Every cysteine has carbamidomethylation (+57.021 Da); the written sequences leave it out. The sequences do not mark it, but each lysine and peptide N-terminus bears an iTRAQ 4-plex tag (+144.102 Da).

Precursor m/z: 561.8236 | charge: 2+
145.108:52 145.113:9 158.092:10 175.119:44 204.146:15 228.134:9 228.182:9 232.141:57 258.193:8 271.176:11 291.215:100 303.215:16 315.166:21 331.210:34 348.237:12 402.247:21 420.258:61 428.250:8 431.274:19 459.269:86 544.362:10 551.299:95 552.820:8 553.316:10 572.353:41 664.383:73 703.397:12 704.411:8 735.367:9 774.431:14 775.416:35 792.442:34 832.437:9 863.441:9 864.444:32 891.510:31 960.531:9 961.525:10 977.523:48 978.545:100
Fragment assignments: {"145.108": "tag ion", "204.146": "a1", "228.134": "int. VQ", "232.141": "b1", "291.215": "y1", "303.215": "a2", "331.210": "b2", "402.247": "y2-H2O", "420.258": "y2", "431.274": "a3", "459.269": "b3", "544.362": "a4", "551.299": "y3", "552.820": "prec-H2O++", "553.316": "prec-NH3++", "572.353": "b4", "664.383": "y4", "703.397": "b5", "774.431": "y5-H2O", "775.416": "y5-NH3", "792.442": "y5", "832.437": "b6", "891.510": "y6"}
Proposed peptide: SVQLMEK
Posterior probability: 99%
Other possibilities: none close
PTMs: only the fixed ones; From protein: Complement C3 (C3, Q2UVX4); Taxon: Bos taurus; Observed mass: 1121.633 Da; Residues whose order the peaks leave open: none

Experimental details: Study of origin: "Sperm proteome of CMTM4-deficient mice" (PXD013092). Sample source (organism): Mus musculus. Sample conditions: material: sperm; itraq mix: Cmtm4 knockout and wild type. For digestion, trypsin was used. Data acquired on Q Exactive.